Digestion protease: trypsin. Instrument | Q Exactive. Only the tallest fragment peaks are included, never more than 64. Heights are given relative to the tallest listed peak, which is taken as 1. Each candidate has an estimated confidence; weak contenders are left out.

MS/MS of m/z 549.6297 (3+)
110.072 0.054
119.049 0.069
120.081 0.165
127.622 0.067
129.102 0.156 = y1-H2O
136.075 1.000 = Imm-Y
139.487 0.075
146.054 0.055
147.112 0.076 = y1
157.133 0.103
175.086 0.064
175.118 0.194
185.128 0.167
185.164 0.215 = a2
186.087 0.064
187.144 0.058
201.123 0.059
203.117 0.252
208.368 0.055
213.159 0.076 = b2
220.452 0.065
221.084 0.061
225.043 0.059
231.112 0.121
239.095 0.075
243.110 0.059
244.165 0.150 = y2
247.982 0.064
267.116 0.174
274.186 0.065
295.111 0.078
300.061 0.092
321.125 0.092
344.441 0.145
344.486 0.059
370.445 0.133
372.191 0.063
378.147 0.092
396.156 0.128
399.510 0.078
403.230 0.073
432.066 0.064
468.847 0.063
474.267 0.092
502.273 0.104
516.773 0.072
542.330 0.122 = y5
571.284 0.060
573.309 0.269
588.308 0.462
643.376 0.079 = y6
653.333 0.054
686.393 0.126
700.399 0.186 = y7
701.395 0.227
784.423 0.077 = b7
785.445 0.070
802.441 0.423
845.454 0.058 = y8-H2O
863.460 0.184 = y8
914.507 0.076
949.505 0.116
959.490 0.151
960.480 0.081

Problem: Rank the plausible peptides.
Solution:
1) LVNQDTLYGTGQLPK	99%

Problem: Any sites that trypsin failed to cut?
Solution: None.